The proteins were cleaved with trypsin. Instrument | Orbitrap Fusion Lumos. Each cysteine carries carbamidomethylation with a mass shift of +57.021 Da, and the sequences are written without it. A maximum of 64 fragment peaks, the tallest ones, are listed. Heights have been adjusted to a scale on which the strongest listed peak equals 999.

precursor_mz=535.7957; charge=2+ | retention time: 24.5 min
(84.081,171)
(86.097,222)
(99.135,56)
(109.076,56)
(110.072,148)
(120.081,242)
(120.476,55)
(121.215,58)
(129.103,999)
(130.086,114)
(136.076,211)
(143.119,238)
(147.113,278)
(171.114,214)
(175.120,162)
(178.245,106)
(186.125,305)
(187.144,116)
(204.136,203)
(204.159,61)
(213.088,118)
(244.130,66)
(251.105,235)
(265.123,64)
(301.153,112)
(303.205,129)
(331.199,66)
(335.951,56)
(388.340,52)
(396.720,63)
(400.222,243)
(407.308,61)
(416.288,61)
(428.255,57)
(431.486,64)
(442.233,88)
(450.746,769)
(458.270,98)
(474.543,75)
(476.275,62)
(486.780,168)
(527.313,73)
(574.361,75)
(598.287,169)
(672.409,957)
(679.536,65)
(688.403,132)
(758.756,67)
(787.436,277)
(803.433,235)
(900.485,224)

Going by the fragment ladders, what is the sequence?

The precursor ion (m/z 535.7957, charge 2+) has a neutral mass of 1069.577 Da.

y-ion ladder, read starting at the C-terminus, from H2O plus a proton (19.018):
y1 147.113: +128.095 = K
y2 204.136: +57.023 = G
y3 303.205: +99.069 = V
y4 416.288: +113.083 = L/I
y6 574.361: +158.073 = tentatively A + S, or G + T, order unknown
y7 688.403: +114.042 = N
y8 803.433: +115.030 = D
y9 900.485: +97.052 = P
Mass difference, last y ion to MH+: 170.10 = tentatively A + V, or G + L/I, order unknown

Putting the steps together: [gap 170.10]PDN[gap 158.073]LVGK. This is not a full sequence. L = Leu or Ile.

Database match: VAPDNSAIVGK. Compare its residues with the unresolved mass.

The gap of 170.10 is VA, calculated 170.106.
The gap of 158.073 is SA, calculated 158.069.
The peptide's calculated mass is 1069.577 Da.

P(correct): 99%
Fragment ions:
y1: 147.113
y2: 204.136
y3: 303.205
y4: 416.288
y6: 574.361
y7: 688.403
y8: 803.433
y9: 900.485
y9^2: 450.746
b2: 171.114
y1-H2O: 129.103
y1-NH3: 130.086
y2-H2O: 186.125
y9-NH3^2: 442.233
a2: 143.119
int PDNSAI: 598.287
imm. K-NH3: 84.081
imm. L/I: 86.097